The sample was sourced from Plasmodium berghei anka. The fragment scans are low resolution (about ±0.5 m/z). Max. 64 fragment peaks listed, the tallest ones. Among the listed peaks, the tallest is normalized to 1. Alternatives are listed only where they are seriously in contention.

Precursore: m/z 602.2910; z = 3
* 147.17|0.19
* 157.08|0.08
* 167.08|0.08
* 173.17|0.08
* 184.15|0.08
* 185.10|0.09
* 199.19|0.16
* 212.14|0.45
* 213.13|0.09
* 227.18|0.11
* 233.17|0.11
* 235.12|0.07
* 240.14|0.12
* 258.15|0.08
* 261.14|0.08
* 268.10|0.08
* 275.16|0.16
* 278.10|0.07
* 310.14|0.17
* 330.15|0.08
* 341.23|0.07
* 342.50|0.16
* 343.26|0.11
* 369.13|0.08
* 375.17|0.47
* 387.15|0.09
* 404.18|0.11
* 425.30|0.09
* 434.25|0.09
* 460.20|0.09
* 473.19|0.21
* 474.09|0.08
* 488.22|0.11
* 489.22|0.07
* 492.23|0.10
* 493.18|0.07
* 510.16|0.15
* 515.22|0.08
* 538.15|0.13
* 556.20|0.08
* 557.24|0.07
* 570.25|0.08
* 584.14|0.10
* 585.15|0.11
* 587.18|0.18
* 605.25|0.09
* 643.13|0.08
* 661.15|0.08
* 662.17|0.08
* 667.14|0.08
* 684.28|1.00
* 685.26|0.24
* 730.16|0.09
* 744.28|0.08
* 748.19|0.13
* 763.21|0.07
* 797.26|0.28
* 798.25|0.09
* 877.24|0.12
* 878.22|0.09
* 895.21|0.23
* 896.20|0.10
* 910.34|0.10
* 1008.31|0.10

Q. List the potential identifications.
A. NC[Carbamidomethyl]EKESFILPNYYK [99%]

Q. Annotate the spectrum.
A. y1 at 147.17 | y2 at 310.14 | y3 at 473.19 | y4 at 587.18 | y5 at 684.28 | y6 at 797.26 | y7 at 910.34 | b2 at 275.16 | b3 at 404.18 | b5 at 661.15 | b7 at 895.21 | b8 at 1008.31 | y4-NH3 at 570.25 | b4-NH3 at 515.22 | b5-H2O at 643.13 | b6-H2O at 730.16 | b11 2+ or y5-NH3 at 667.14 | b6 or b12 2+ at 748.19 | y3 iso1 at 474.09 | y5 iso1 at 685.26 | y6 iso1 at 798.25 | b7 iso1 at 896.20